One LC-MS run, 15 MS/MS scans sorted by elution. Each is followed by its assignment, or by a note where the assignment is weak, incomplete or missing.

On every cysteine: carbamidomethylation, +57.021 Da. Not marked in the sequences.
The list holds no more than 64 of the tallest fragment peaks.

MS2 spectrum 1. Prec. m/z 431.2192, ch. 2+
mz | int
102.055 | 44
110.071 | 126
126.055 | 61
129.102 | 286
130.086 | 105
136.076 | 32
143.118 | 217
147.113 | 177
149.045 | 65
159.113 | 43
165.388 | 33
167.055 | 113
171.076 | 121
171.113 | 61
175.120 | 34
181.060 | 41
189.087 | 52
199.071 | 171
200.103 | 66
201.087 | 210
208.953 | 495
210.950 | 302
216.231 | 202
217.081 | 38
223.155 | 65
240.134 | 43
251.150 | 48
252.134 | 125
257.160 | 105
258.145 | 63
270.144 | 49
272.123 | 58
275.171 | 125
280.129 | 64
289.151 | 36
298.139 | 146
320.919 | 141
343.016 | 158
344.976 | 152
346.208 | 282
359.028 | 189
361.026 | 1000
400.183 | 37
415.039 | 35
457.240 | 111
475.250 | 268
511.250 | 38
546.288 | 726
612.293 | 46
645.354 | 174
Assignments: 546.29 = y5, 129.10 = y1-H2O, 346.21 = y3, 475.25 = y4, 147.11 = y1, 645.35 = y6, 199.07 = b2-H2O, 298.14 = b3-H2O, 275.17 = y2, 457.24 = y4-H2O, 130.09 = y1-NH3, 257.16 = y2-H2O, 258.15 = y2-NH3, 272.12 = int(AEA), 189.09 = a2, 102.06 = a1, 217.08 = b2, 400.18 = int(AEAQ)
Possible identities:
- ESVAEAQK (very strong)
Molecular formula: C35H60N10O15
From protein: OorB subunit of 2-oxoglutarate:acceptor oxidoreductase (NAMH_1227, B9L5I2)
Neutral mass: 860.424 Da

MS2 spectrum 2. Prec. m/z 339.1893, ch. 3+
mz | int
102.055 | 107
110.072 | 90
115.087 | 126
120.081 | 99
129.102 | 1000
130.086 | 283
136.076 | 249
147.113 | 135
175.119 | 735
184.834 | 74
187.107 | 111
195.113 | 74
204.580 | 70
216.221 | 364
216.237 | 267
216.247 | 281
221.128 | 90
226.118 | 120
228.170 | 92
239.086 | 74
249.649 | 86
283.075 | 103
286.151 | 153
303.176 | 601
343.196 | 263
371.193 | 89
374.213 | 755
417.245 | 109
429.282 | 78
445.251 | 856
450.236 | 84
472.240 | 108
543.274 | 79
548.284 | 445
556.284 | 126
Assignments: 445.25 = y4, 374.21 = y3, 175.12 = y1, 303.18 = y2, 343.20 = b3, 286.15 = y2-NH3, 556.28 = y5-H2O, 472.24 = int(KDVE), 102.06 = immonium E, 228.17 = b2, 371.19 = int(VEAA)
Possible identities:
- VKDVEAAQR (strong)
Molecular formula: C42H74N14O15
From protein: Flagellar motor switch protein FliG (fliG, B9LA39)
Neutral mass: 1014.546 Da

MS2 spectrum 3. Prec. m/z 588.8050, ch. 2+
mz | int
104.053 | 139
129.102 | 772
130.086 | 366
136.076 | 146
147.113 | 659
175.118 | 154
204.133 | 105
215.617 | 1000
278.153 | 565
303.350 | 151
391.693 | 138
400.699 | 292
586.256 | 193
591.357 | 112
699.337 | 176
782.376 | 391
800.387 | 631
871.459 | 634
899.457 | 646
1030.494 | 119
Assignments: 129.10 = y1-H2O, 147.11 = y1, 899.46 = b8, 871.46 = a8, 800.39 = b7, 278.15 = y2, 782.38 = b7-H2O, 130.09 = y1-NH3, 400.70 = b7²⁺, 586.26 = b5, 699.34 = b6, 104.05 = immonium M, 391.69 = b7-H2O²⁺, 1030.49 = b9, 591.36 = y5
Possible identities:
- DRNEAITVMK (strong)
Molecular formula: C48H85N15O17S
From protein: Biotin carboxylase (accC, B9L792)
Neutral mass: 1175.595 Da

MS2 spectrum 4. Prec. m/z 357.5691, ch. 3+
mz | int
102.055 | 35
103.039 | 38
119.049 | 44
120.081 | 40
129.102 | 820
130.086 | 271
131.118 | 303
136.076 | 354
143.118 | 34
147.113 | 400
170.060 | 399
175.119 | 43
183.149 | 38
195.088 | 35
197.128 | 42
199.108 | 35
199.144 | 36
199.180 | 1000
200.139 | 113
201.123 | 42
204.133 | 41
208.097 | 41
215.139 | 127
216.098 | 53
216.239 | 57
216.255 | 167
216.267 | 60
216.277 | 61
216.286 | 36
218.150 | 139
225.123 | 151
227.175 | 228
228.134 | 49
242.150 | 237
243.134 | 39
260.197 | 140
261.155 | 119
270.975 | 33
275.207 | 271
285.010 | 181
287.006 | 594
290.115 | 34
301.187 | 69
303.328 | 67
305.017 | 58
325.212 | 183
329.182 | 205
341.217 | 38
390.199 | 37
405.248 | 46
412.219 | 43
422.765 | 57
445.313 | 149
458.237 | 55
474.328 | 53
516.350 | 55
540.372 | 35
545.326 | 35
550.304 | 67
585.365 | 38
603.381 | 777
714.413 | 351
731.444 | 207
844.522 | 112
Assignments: 199.18 = a2, 129.10 = y1-H2O, 603.38 = y6, 147.11 = y1, 714.41 = y7-NH3, 275.21 = y2, 130.09 = y1-NH3, 242.15 = int(LQ), 227.18 = b2, 731.44 = y7, 329.18 = int(LQS), 445.31 = y4, 844.52 = y8, 422.77 = y8²⁺, 516.35 = y5, 216.10 = int(QS), 585.37 = y6-H2O
Possible identities:
- IILQSAGIKK (very strong)
Molecular formula: C49H91N13O13
From protein: Aldehyde dehydrogenase (NAMH_1561, B9L6G1)
Neutral mass: 1069.685 Da

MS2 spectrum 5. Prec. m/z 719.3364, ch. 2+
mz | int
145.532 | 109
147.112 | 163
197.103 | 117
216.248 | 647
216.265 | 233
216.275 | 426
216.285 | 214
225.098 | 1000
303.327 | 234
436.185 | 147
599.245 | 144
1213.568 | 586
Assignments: 225.10 = b2, 1213.57 = y10, 147.11 = y1, 436.19 = y3, 599.25 = y4, 197.10 = a2
Possible identities:
- SHSEAITIYCEK (strong)
Molecular formula: C61H96N16O22S
From protein: Aspartate-semialdehyde dehydrogenase (asd, B9L8X2)
Neutral mass: 1436.658 Da

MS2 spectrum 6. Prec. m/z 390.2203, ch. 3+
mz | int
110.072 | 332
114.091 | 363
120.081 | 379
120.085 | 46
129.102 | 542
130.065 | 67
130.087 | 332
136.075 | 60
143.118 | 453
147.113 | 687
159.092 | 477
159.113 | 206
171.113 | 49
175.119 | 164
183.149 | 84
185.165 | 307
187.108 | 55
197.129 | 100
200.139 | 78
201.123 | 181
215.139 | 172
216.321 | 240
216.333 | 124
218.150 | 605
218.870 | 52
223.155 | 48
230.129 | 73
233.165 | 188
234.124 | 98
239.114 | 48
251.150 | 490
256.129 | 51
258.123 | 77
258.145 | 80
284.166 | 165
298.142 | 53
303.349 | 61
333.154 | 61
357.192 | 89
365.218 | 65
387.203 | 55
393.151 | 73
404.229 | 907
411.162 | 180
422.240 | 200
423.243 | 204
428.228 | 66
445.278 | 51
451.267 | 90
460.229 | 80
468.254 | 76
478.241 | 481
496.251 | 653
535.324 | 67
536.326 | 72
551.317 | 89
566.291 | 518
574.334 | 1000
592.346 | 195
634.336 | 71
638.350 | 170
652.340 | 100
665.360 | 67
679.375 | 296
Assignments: 574.33 = y5, 404.23 = y3, 147.11 = y1, 496.25 = b5, 218.15 = y2, 129.10 = y1-H2O, 251.15 = b2, 478.24 = b5-H2O, 159.09 = immonium W, 143.12 = int(GI-CO), 110.07 = immonium H, 130.09 = y1-NH3, 201.12 = y2-NH3, 652.34 = b7, 357.19 = int(GIW), 200.14 = y2-H2O, 258.12 = int(WA), 468.25 = a5, 230.13 = int(WA-CO), 634.34 = b7-H2O, 428.23 = int(GIWA), 387.20 = y3-NH3, 171.11 = int(GI), 223.16 = a2, 239.11 = int(HT)
Possible identities:
- LHTSGVGIWAK (very strong)
Molecular formula: C54H85N15O14
From protein: Arginine decarboxylase (speA, B9L829)
Neutral mass: 1167.639 Da

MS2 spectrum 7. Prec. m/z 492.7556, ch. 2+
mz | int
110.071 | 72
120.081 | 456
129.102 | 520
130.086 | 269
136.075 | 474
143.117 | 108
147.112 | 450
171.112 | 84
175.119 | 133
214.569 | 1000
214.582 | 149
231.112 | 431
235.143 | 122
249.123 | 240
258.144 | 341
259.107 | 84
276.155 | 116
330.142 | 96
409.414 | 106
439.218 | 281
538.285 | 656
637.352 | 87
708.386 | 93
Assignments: 538.29 = y4, 129.10 = y1-H2O, 136.08 = immonium Y, 120.08 = immonium F, 147.11 = y1, 258.14 = y2-H2O, 439.22 = y3, 130.09 = y1-NH3, 249.12 = a2, 276.16 = y2, 143.12 = int(AV-CO), 330.14 = b3-H2O, 708.39 = y6, 637.35 = y5, 259.11 = b2-H2O, 171.11 = int(AV)
Possible identities:
- EFAVVYEK (very strong)
Molecular formula: C47H69N9O14
From protein: Dihydroorotase (pyrC, B9L714)
Neutral mass: 983.497 Da

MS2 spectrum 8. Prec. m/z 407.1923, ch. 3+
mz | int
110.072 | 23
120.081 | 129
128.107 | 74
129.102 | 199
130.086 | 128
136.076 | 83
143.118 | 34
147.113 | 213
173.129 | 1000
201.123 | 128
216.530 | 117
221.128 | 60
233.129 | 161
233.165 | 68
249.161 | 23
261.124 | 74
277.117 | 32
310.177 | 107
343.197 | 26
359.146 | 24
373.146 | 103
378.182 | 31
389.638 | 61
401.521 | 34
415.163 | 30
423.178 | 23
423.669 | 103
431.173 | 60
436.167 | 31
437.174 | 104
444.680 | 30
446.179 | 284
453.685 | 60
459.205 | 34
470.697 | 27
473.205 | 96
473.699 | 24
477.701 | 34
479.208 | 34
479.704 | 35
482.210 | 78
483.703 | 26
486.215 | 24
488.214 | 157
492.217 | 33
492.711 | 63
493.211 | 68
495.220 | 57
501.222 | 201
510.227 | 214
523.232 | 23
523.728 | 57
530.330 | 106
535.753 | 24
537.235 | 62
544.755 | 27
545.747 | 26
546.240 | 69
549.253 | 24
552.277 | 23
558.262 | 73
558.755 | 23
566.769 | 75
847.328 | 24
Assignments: nothing assigned
Possible identities: unidentified
Neutral mass: 1218.555 Da

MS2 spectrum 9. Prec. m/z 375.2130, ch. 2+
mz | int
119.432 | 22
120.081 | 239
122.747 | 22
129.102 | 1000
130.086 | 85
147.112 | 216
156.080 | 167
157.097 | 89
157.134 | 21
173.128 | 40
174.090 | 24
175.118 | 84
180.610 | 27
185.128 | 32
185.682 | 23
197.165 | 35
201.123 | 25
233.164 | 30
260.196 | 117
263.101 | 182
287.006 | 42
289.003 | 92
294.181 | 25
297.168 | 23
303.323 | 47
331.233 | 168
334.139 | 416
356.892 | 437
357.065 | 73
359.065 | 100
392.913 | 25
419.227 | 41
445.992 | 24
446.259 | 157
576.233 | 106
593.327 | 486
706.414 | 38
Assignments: 129.10 = a2, 593.33 = y5, 334.14 = int(FDA), 120.08 = immonium F, 147.11 = y1, 263.10 = int(FD), 331.23 = y3, 446.26 = y4, 260.20 = y2, 157.10 = b2, 130.09 = y1-NH3, 185.13 = int(AL), 297.17 = y5²⁺, 157.13 = int(AL-CO)
Possible identities:
- GVFDALK (strong)
Molecular formula: C35H56N8O10
From protein: Na+/H+ antiporter NhaD (NAMH_0984, B9L9S6)
Neutral mass: 748.411 Da

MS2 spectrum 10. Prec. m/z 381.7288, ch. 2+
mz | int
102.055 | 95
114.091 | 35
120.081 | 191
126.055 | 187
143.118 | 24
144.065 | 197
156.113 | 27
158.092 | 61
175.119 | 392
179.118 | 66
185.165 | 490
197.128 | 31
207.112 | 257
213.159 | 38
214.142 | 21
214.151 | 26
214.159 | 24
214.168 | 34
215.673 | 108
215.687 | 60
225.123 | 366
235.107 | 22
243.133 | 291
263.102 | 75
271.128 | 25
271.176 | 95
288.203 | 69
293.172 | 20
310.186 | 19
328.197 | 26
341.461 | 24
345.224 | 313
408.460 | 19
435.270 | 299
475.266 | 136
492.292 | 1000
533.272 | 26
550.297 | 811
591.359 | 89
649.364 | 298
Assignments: nothing assigned
Possible identities: none found
Neutral mass: 761.443 Da

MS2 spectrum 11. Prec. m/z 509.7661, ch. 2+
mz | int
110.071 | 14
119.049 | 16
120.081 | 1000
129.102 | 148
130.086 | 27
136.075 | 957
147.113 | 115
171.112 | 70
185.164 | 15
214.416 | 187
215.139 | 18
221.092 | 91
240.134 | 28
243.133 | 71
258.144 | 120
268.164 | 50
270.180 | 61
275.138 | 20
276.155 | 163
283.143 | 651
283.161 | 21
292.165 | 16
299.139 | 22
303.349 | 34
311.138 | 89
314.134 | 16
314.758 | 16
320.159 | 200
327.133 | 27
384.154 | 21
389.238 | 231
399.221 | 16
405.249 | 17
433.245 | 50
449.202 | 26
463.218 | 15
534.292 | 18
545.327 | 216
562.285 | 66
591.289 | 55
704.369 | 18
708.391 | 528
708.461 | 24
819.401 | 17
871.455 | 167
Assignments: 120.08 = immonium F, 136.08 = immonium Y, 283.14 = a2, 708.39 = y6, 389.24 = y3, 545.33 = y5, 320.16 = int(YGV), 871.46 = y7, 276.16 = y2, 129.10 = y1-H2O, 258.14 = y2-H2O, 147.11 = y1, 221.09 = int(YG), 311.14 = b2, 243.13 = int(LE), 270.18 = int(GVL), 433.25 = int(YGVL), 327.13 = int(YY), 130.09 = y1-NH3, 299.14 = int(YY-CO), 384.15 = int(YYG), 215.14 = int(LE-CO), 399.22 = int(GVLE)
Possible identities:
- FYYGVLEK (strong)
Molecular formula: C51H71N9O13
From protein: Small ribosomal subunit protein uS4 (rpsD, B9L6T8)
Neutral mass: 1017.518 Da

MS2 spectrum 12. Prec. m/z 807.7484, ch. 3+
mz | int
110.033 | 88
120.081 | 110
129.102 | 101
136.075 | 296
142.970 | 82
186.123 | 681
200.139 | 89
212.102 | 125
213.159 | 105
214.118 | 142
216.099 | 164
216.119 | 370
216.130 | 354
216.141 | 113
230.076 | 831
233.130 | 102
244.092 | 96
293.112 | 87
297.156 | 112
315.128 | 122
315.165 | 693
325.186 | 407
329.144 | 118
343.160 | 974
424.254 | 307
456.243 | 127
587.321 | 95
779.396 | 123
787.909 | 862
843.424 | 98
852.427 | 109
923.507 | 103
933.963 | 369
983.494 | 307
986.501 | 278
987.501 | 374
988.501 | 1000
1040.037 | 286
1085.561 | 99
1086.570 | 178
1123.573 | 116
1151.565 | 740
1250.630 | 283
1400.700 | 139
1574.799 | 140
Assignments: nothing assigned
Possible identities: no peptide assigned
Neutral mass: 2420.223 Da

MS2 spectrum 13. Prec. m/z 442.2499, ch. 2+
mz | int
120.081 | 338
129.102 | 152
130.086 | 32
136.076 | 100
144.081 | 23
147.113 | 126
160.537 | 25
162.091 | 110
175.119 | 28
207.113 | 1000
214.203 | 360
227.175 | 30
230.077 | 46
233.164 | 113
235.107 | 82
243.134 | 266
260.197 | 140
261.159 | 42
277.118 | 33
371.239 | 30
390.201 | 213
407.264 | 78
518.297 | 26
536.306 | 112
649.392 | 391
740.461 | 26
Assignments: 207.11 = a2, 649.39 = y5, 120.08 = immonium F, 243.13 = int(LE), 390.20 = int(FLE), 129.10 = y1-H2O, 260.20 = y2, 147.11 = y1, 233.16 = int(FL-CO), 536.31 = y4, 235.11 = b2, 407.26 = y3, 261.16 = int(FL), 277.12 = int(EF), 130.09 = y1-NH3, 518.30 = y4-H2O
Possible identities:
- SFLEFIK (strong)
Molecular formula: C44H66N8O11
From protein: DNA 3'-5' helicase (NAMH_0496, B9L8F6)
Neutral mass: 882.485 Da

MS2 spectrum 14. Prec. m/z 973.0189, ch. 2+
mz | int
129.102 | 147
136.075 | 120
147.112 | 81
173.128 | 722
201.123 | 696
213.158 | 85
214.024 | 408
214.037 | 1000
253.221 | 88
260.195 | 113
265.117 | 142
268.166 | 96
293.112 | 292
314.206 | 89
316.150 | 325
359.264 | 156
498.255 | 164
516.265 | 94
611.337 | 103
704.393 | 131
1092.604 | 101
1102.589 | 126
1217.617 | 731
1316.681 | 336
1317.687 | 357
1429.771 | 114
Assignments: nothing assigned
Possible identities: none found
Neutral mass: 1944.023 Da

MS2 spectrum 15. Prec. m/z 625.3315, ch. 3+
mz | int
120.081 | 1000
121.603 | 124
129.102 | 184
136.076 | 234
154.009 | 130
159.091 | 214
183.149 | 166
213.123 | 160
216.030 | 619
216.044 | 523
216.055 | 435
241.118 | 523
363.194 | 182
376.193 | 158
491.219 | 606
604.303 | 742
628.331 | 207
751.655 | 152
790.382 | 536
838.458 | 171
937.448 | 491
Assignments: nothing assigned
Possible identities: none found
Neutral mass: 1872.973 Da

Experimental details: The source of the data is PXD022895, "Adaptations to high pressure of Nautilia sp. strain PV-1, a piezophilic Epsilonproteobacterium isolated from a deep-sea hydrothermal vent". organism=Nautilia sp. PV-1. Sample details: strain: PV-1; material: cells; genome: NZ_CP026530. enzyme=trypsin. The instrument used was Q Exactive HF.